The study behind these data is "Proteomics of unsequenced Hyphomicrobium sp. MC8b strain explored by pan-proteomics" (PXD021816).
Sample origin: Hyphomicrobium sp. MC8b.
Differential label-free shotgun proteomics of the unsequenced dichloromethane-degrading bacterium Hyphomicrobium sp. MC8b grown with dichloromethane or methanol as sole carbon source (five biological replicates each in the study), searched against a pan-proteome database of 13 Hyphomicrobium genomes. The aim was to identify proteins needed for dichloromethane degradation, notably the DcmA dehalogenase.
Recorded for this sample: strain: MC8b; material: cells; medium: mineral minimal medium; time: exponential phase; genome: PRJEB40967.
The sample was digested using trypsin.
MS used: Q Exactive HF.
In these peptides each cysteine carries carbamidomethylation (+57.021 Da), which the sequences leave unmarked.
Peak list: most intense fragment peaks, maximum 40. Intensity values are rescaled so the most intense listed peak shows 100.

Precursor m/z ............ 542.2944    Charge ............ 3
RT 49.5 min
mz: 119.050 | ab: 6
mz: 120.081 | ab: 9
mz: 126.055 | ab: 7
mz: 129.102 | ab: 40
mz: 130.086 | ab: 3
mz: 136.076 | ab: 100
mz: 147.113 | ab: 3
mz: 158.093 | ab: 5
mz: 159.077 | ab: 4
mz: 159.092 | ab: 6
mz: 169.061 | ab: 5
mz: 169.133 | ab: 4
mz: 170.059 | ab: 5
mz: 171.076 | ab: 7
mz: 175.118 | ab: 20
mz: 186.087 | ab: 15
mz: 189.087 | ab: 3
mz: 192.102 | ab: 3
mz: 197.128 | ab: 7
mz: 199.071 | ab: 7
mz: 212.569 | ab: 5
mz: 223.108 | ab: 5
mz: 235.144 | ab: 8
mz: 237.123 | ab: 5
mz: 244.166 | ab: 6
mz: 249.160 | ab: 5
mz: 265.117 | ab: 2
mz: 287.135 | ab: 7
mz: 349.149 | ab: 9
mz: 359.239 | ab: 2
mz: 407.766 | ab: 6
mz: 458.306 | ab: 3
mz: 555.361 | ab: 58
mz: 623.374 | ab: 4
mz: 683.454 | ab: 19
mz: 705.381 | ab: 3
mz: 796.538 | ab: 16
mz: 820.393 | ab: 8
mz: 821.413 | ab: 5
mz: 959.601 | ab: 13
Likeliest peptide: ESYTGQYLKPVLAR (99%)
Calculated monoisotopic mass: 1623.8621 Da; Error: -0.4 ppm; Intensity explained: 68%; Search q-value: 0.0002; Source protein: UvrABC system protein A (uvrA, A0A1I7N2N1); Position in protein: 963-976; Stretches of unproven order: E1-Y3, T4-Q6, L12-A13
Interpreted peaks:
136.076 → immonium Y
158.093 → y1-NH3
159.077 → int TG
169.133 → int PV-CO
175.118 → y1
186.087 → int GQ
189.087 → a2
197.128 → int PV
199.071 → b2-H2O
237.123 → int YT-CO
265.117 → int YT
287.135 → int TGQ
349.149 → int GQY
359.239 → y3
458.306 → y4
555.361 → y5
623.374 → y11++
683.454 → y6
796.538 → y7
959.601 → y8